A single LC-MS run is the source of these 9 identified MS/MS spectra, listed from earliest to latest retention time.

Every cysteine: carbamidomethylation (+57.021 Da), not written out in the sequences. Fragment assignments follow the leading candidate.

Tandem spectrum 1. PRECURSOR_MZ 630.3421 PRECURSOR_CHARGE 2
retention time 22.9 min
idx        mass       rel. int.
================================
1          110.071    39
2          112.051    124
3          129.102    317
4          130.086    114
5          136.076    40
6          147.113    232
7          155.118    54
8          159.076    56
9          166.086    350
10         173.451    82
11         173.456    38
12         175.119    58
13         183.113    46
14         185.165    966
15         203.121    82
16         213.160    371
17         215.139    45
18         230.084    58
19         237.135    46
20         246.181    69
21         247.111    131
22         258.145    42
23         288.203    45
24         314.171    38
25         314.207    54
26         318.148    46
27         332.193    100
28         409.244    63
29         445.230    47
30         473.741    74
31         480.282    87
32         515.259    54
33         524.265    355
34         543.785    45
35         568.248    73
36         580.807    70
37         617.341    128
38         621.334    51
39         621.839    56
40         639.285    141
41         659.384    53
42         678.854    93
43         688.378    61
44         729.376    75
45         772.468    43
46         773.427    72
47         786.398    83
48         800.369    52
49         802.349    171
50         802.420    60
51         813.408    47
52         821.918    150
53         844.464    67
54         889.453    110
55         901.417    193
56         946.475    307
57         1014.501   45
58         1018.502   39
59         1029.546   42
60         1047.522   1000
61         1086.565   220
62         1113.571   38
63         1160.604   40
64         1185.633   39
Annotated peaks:
y1: 147.11
y2: 246.18
y3: 409.24
y4: 480.28
y5: 617.34
y6: 688.38
y7: 802.42
y8: 889.45
y8²⁺: 445.23
y9: 946.48
y9²⁺: 473.74
y10: 1047.52
y10²⁺: 524.27
y11: 1160.60
y11²⁺: 580.81
b2: 213.16
b3: 314.21
b10: 1014.50
b11: 1113.57
y1-H2O: 129.10
y1-NH3: 130.09
y10-H2O²⁺: 515.26
a2: 185.17
precursor-H2O²⁺: 621.33
TG internal: 159.08
IT internal: 215.14
imm H: 110.07
imm Y: 136.08
precursor-H2O²⁺ M+1: 621.84
Candidate: VITGSNAHAYVK 99%
Modified residues: none | Chemical formula: C56H90N16O17 | Error: +2.1 ppm | Residues the ladder does not order: none

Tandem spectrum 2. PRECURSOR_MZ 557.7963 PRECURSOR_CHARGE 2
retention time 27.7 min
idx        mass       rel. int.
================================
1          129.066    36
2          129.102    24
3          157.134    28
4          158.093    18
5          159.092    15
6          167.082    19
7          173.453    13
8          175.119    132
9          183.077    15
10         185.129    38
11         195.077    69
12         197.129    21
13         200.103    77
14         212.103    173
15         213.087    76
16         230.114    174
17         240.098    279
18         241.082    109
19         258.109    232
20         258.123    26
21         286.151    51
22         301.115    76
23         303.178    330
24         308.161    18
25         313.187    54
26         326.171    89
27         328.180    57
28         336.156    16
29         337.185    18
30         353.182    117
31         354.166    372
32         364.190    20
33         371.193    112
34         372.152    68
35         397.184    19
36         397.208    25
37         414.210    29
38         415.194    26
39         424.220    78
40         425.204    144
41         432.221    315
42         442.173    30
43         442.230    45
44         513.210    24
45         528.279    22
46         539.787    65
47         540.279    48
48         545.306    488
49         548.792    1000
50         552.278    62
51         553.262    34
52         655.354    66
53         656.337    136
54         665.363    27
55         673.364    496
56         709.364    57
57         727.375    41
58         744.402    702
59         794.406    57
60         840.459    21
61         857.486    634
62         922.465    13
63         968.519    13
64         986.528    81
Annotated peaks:
y1: 175.12
y2: 303.18
y3: 432.22
y4: 545.31
y5: 673.36
y5²⁺: 337.19
y6: 744.40
y7: 857.49
y8: 986.53
b2: 258.11
b3: 371.19
b4: 442.23
y1-NH3: 158.09
y2-NH3: 286.15
y3-H2O: 414.21
y3-NH3: 415.19
y4-NH3: 528.28
y5-H2O: 655.35
y5-NH3: 656.34
y5-H2O²⁺: 328.18
y6-NH3: 727.38
y6-NH3²⁺: 364.19
y7-NH3: 840.46
y8-H2O: 968.52
b2-H2O: 240.10
b2-NH3: 241.08
b3-H2O: 353.18
b3-NH3: 354.17
b4-H2O: 424.22
b4-NH3: 425.20
b5-H2O: 552.28
b5-NH3: 553.26
b6-H2O: 665.36
b7-H2O: 794.41
b8-H2O: 922.47
a2: 230.11
precursor-H2O²⁺: 548.79
LA-CO internal: 157.13
LA internal: 185.13
AQ internal: 200.10
LAQ internal: 313.19
Candidate: QELAQIEQR 99%
Modified residues: none | Chemical formula: C46H79N15O17 | Error: +0.2 ppm | Residues the ladder does not order: none

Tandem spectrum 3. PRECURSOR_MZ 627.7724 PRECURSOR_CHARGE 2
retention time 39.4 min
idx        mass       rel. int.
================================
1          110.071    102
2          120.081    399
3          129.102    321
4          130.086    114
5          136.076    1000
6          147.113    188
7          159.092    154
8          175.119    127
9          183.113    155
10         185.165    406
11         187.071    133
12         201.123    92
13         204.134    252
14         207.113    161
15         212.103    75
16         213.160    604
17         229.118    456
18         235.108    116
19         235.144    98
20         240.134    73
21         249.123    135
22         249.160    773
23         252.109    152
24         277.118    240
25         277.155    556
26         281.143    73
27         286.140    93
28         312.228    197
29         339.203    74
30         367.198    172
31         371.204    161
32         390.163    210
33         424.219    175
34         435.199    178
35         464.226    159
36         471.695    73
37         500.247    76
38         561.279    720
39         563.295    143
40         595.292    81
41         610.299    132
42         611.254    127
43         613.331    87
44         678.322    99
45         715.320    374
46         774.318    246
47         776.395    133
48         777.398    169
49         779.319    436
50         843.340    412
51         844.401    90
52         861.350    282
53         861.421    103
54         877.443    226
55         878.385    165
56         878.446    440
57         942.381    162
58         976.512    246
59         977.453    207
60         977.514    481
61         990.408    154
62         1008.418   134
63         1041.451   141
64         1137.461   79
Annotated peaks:
b2: 252.11
b6: 611.25
b7: 774.32
b8: 861.35
b9: 1008.42
b10: 1137.46
y2-H2O: 229.12
b8-H2O: 843.34
b9-H2O: 990.41
imm H: 110.07
imm F: 120.08
imm Y: 136.08
Candidate: NHSQSGYSFEV 99%
Modified residues: none | Chemical formula: C54H75N15O20 | Error: -0.8 ppm | Source protein: Two-component response regulator (SMUL_0502, A0AA86AKZ6) | Protein's organism: Sulfurospirillum multivorans | Residues the ladder does not order: N1-H2, S3-G6

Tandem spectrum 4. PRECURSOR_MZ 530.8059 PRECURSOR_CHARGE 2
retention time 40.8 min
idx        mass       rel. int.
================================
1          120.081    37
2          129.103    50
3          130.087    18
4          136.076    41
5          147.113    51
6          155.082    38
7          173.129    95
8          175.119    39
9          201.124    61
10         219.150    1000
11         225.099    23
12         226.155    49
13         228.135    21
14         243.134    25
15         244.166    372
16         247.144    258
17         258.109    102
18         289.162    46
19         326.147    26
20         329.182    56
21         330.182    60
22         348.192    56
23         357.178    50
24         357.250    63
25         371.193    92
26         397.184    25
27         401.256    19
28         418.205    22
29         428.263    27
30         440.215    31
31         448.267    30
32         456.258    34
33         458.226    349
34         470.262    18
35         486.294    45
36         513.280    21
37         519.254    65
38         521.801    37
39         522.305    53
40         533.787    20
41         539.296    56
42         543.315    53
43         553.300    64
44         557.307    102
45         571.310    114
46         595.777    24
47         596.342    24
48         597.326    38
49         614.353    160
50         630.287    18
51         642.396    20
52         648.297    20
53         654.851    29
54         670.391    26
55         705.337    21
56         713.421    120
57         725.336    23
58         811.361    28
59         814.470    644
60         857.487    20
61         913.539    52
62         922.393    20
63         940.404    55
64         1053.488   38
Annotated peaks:
y1: 147.11
y2: 244.17
y3: 357.25
y4: 486.29
y5: 614.35
y6: 713.42
y7: 814.47
y8: 913.54
b2: 247.14
b3: 348.19
y1-H2O: 129.10
y1-NH3: 130.09
y2-H2O: 226.16
y5-H2O: 596.34
y5-NH3: 597.33
y8-H2O²⁺: 448.27
b3-H2O: 330.18
b5-H2O: 557.31
a2: 219.15
precursor-H2O²⁺: 521.80
VT-CO internal: 173.13
VT internal: 201.12
VQ internal: 228.14
EI internal: 243.13
QE internal: 258.11
TVQ internal: 329.18
VQE internal: 357.18
QEI internal: 371.19
TVQE internal: 458.23
VQEI internal: 470.26
imm F: 120.08
Candidate: FVTVQEIPK 99%
Modified residues: none | Chemical formula: C50H81N11O14 | Error: +0.8 ppm | Source protein: Phosphoglycerate kinase (pgk, A0AA86DXC1) | Protein's organism: Sulfurospirillum multivorans | Residues the ladder does not order: none

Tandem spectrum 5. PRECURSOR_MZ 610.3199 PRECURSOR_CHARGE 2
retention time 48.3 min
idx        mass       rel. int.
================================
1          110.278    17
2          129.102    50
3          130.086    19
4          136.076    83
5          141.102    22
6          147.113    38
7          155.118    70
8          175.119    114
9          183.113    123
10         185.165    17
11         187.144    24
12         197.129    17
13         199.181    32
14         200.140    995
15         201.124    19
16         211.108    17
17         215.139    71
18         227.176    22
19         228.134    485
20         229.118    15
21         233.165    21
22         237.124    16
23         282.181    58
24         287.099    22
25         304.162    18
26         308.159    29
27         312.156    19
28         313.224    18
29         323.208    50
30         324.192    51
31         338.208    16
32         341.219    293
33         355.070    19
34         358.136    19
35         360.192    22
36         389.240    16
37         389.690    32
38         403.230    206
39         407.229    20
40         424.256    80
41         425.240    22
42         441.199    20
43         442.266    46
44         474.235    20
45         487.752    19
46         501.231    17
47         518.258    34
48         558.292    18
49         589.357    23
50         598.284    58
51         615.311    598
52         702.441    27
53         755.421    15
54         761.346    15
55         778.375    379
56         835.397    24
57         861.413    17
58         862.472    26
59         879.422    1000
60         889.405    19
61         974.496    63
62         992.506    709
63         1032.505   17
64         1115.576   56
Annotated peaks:
y1: 175.12
y2: 304.16
y3: 403.23
y4: 518.26
y5: 615.31
y5²⁺: 308.16
y6: 778.38
y6²⁺: 389.69
y7: 879.42
y8: 992.51
b2: 228.13
b3: 341.22
b4: 442.27
y4-NH3: 501.23
y5-NH3: 598.28
y6-NH3: 761.35
y7-H2O: 861.41
y8-H2O: 974.50
y8-H2O²⁺: 487.75
b2-NH3: 211.11
b3-H2O: 323.21
b3-NH3: 324.19
b4-H2O: 424.26
b4-NH3: 425.24
a2: 200.14
a3: 313.22
LT-CO internal: 187.14
LT-H2O internal: 197.13
LL-CO internal: 199.18
VE-CO internal: 201.12
LT internal: 215.14
LL internal: 227.18
VE internal: 229.12
PDV internal: 312.16
PDVE internal: 441.20
imm Y: 136.08
Candidate: NLLTYPDVER 99%
Modified residues: none | Chemical formula: C54H86N14O18 | Error: +0.7 ppm | Source protein: Carbonic anhydrase (cynT, A0AA86AN79) | Protein's organism: Sulfurospirillum multivorans | Residues the ladder does not order: N1-L2

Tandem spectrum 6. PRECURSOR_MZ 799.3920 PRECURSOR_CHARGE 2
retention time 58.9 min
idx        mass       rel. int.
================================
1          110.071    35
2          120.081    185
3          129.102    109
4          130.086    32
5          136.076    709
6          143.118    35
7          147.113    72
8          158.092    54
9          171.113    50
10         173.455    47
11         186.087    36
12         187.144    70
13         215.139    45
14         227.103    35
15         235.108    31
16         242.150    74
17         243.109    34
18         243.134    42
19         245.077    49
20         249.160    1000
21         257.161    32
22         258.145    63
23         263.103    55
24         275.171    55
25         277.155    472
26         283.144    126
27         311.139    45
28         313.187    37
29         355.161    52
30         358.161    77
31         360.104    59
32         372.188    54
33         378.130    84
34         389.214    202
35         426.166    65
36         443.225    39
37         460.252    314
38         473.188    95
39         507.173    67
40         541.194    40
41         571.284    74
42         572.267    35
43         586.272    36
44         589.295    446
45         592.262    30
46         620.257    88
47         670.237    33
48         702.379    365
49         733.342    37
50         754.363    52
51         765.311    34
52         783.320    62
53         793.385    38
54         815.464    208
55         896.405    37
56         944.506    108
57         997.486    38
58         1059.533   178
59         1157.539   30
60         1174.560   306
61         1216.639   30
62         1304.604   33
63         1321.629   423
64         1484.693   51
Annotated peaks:
y1: 147.11
y2: 275.17
y3: 389.21
y4: 460.25
y5: 589.30
y6: 702.38
y7: 815.46
y8: 944.51
y9: 1059.53
y10: 1174.56
y11: 1321.63
y12: 1484.69
b2: 277.16
b6: 783.32
b7: 896.41
y1-H2O: 129.10
y1-NH3: 130.09
y2-H2O: 257.16
y2-NH3: 258.15
y3-NH3: 372.19
y4-NH3: 443.23
y5-H2O: 571.28
y5-NH3: 572.27
y10-NH3: 1157.54
y11-NH3: 1304.60
b6-H2O: 765.31
a2: 249.16
AN-CO internal: 158.09
AN internal: 186.09
EL-CO internal: 215.14
FD-CO internal: 235.11
NQ internal: 243.11
EL internal: 243.13
DE internal: 245.08
FD internal: 263.10
YF-CO internal: 283.14
YF internal: 311.14
DEL internal: 358.16
DDE internal: 360.10
FDD internal: 378.13
YFD internal: 426.17
DDEL internal: 473.19
FDDE internal: 507.17
YFDD internal: 541.19
imm F: 120.08
imm Y: 136.08
Candidate: IYFDDELIEANQK 99%
Modified residues: none | Chemical formula: C72H108N16O25 | Error: +1.4 ppm | Source protein: Phosphoglucosamine mutase (glmM, A0AA86DYH1) | Protein's organism: Sulfurospirillum multivorans | Residues the ladder does not order: none

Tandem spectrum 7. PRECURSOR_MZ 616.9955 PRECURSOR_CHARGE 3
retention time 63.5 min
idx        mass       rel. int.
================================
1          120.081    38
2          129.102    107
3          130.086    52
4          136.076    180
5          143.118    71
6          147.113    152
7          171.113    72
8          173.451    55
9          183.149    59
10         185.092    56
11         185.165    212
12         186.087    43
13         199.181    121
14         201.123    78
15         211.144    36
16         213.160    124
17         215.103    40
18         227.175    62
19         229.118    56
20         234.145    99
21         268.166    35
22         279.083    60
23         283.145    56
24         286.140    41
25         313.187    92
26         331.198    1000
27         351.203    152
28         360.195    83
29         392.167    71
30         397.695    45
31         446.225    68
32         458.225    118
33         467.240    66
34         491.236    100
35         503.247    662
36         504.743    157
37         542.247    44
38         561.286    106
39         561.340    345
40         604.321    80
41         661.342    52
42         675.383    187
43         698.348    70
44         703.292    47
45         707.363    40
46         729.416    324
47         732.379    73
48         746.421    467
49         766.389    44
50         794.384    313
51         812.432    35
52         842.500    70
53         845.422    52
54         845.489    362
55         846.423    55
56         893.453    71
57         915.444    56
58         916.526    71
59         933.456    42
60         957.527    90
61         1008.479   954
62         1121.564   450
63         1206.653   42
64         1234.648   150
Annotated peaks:
y1: 147.11
y3: 351.20
y5: 561.34
y6: 675.38
y7: 746.42
y8: 845.49
y9: 916.53
b2: 213.16
b3: 360.20
b4: 491.24
b5: 604.32
b6: 661.34
b7: 732.38
b8: 846.42
b9: 933.46
y1-H2O: 129.10
y1-NH3: 130.09
b9-H2O: 915.44
a2: 185.17
PIG internal: 268.17
IM[+15.9949]M internal: 392.17
imm F: 120.08
Candidate: VIM[+15.9949]MIGANSAVANPIGFK 90%; VIMM[+15.9949]IGANSAVANPIGFK 5%
Modified residues: oxidation on M3 | Chemical formula: C82H137N21O23S2 | Error: +0.5 ppm | Source protein: Formate dehydrogenase, catalytic subunit alpha FdhA (fdhA3, A0AA86AQU3) | Protein's organism: Sulfurospirillum multivorans | Residues the ladder does not order: V1-I2, P14-I15, G16-F17

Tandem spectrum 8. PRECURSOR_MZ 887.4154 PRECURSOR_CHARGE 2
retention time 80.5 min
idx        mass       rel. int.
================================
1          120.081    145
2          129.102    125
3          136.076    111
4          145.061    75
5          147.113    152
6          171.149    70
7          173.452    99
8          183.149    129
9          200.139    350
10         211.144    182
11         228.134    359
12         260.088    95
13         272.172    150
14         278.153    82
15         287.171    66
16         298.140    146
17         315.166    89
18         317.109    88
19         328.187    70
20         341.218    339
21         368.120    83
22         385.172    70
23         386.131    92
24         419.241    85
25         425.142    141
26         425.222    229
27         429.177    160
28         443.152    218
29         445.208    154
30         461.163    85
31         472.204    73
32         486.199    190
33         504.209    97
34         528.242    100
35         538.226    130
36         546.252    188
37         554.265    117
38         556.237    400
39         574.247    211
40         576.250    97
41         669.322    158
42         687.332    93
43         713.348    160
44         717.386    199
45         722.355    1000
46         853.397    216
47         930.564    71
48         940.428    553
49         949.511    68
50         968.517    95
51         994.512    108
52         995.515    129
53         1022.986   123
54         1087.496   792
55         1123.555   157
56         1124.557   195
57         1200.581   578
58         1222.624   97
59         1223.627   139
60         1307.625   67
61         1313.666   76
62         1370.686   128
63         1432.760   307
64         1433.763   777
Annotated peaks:
y1: 147.11
y2: 278.15
y3: 425.22
y4: 554.27
y6: 722.36
y7: 853.40
y8: 940.43
y9: 1087.50
y10: 1200.58
y11: 1313.67
y12: 1370.69
b2: 145.06
b3: 260.09
b4: 317.11
b6: 461.16
b7: 574.25
b8: 687.33
y1-H2O: 129.10
b5-H2O: 386.13
b6-H2O: 443.15
b7-H2O: 556.24
b8-H2O: 669.32
a7: 546.25
PAE internal: 298.14
GSGL internal: 315.17
MPAE internal: 429.18
PAEF internal: 445.21
PAEFM internal: 576.25
imm F: 120.08
Candidate: SGDGSGLLFSMPAEFMK 99%
Modified residues: none | Chemical formula: C78H120N18O25S2 | Error: +2.8 ppm | Source protein: Glutamate synthase [NADPH] large chain (gltB, A0AA86DZ09) | Protein's organism: Sulfurospirillum multivorans | Residues the ladder does not order: S1-G2, P12-A13

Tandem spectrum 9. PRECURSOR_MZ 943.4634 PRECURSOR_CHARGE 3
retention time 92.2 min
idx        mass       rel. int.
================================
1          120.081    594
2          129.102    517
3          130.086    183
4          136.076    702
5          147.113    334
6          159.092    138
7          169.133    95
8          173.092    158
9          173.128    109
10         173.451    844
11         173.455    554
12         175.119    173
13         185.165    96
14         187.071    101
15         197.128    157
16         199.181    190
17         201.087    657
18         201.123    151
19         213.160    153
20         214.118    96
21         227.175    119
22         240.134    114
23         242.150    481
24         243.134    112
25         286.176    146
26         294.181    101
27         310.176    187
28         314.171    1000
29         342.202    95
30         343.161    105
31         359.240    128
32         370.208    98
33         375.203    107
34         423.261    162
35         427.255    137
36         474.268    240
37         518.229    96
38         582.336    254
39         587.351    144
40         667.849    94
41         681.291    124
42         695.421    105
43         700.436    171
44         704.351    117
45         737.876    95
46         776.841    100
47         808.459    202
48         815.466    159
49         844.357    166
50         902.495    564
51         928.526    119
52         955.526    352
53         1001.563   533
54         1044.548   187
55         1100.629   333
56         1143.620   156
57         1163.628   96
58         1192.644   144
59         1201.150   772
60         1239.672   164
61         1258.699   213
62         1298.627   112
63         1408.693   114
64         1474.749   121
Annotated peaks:
y1: 175.12
y3: 359.24
y4: 474.27
y5: 587.35
y5²⁺: 294.18
y6: 700.44
y7: 815.47
y8: 902.50
y9: 1001.56
y10: 1100.63
y12: 1258.70
b5: 518.23
b6: 681.29
b7: 844.36
a2: 129.10
VVS internal: 286.18
DLI internal: 342.20
imm Y: 136.08
Candidate: VGETMYYGPGAGGSATASAVVSDLIDIAR 90%
Modified residues: none | Chemical formula: C122H194N32O43S | Error: -0.5 ppm | Residues the ladder does not order: V1-M5, G8-A17, S18-A19, I27-A28

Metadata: Species in the dataset: Sulfurospirillum multivorans and Sulfurospirillum cavolei NBRC 109482. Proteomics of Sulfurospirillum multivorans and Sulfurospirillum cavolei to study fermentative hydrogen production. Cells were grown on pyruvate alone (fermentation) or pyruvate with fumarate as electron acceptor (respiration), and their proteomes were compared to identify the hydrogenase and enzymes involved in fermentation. Experimental condition: material: cells; extract: crude extract, short SDS gel cleanup. Proteolysis: trypsin. Spectra were recorded on Orbitrap Fusion using HCD fragmentation.